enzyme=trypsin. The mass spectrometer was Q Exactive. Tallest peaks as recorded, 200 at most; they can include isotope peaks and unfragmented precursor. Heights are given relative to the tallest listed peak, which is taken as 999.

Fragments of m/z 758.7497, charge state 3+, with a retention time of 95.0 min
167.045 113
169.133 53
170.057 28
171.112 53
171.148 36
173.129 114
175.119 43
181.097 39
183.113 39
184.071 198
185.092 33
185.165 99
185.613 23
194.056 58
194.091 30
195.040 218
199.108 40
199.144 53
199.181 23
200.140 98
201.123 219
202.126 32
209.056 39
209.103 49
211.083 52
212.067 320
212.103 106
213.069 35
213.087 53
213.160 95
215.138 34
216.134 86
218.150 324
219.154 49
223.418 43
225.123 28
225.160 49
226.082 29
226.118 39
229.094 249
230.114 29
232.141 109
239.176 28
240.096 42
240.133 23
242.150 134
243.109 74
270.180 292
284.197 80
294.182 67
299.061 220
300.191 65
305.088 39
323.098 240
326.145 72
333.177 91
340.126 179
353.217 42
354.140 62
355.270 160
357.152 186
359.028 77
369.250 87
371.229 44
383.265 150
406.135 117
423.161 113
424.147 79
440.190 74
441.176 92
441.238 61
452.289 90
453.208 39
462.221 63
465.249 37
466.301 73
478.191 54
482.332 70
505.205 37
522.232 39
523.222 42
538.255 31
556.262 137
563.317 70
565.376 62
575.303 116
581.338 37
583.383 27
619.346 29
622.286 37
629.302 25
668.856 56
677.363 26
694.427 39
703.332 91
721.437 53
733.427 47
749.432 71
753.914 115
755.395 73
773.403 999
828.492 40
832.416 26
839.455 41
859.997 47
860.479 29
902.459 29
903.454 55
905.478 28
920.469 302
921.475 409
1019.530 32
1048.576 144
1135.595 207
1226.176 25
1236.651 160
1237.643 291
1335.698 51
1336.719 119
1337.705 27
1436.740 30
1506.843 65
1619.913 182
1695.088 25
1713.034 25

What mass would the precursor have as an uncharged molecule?
2273.227 Da, obtained as 3 × (m/z − 1.00728).

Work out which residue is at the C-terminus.
K, lysine.

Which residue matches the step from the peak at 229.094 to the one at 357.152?
gap=128.058; residue=glutamine (Q); residue mass=128.059

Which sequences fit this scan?
NNQTVVLGLVTSKFPTLEDAK
Reliability: 0.99

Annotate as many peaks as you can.
* 218.150 = y2
* 333.177 = y3
* 462.221 = y4
* 575.303 = y5
* 773.403 = y7
* 920.469 = y8
* 1048.576 = y9
* 1135.595 = y10
* 1236.651 = y11
* 1335.698 = y12
* 229.094 = b2
* 357.152 = b3
* 200.140 = y2-H2O
* 201.123 = y2-NH3
* 755.395 = y7-H2O
* 902.459 = y8-H2O
* 903.454 = y8-NH3
* 211.083 = b2-H2O
* 212.067 = b2-NH3
* 340.126 = b3-NH3
* 440.190 = b4-H2O
* 441.176 = b4-NH3
* 270.180 = internal VLG
* 284.197 = internal LGL
* 300.191 = internal TVV
* 369.250 = internal VVLG
* 371.229 = internal GLVT
* 383.265 = internal VLGL
* 556.262 = internal PTLED
* 202.126 = y2-NH3 M+1
* 213.069 = b2-NH3 M+1
* 219.154 = y2 M+1

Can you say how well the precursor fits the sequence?
A theoretical m/z of 758.7495 puts the error at +0.2 ppm.

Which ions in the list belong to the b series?
b2 and b3.

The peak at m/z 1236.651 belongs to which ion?
It is y11 at m/z 1236.651: the last 11 residues (TSKFPTLEDAK), charge 1+.

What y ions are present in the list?
y2, y3, y4, y5, y7, y8, y9, y10, y11 and y12.